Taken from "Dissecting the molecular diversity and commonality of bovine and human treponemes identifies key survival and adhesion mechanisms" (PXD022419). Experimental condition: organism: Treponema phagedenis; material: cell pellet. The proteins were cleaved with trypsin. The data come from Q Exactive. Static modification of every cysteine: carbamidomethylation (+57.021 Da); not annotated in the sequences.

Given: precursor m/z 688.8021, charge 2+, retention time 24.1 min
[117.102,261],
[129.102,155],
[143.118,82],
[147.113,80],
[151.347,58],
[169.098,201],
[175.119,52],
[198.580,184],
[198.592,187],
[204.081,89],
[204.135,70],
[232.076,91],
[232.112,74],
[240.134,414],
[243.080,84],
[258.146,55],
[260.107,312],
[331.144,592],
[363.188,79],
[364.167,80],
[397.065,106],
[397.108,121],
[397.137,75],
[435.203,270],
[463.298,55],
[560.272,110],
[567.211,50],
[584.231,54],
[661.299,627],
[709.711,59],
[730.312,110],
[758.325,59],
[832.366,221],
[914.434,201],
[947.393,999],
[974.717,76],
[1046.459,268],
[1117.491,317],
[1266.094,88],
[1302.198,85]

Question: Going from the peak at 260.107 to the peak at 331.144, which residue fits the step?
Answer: The gap amounts to 71.037; the matching residue is alanine (A) at residue mass 71.037.

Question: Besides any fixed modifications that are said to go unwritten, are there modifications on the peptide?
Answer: No, none to report.

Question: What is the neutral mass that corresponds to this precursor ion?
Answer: 1375.590 Da [(m/z − 1.00728) × 2].

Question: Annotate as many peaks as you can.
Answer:
- y1, 147.113
- y2, 204.135
- y3, 364.167
- y4, 435.203
- y6, 661.299
- y8, 832.366
- y9, 947.393
- y10, 1046.459
- y11, 1117.491
- b2, 260.107
- b3, 331.144
- y1-H2O, 129.102
- a2, 232.112
- CA-CO internal, 204.081
- CA internal, 232.076

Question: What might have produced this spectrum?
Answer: VCAVDGNPEACGK, confident

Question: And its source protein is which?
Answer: ATP-grasp domain protein (TPHV1_70076, A0A0B7GXG9, Treponema phagedenis), residues 30 to 42; number of other genes with the same peptide: 1.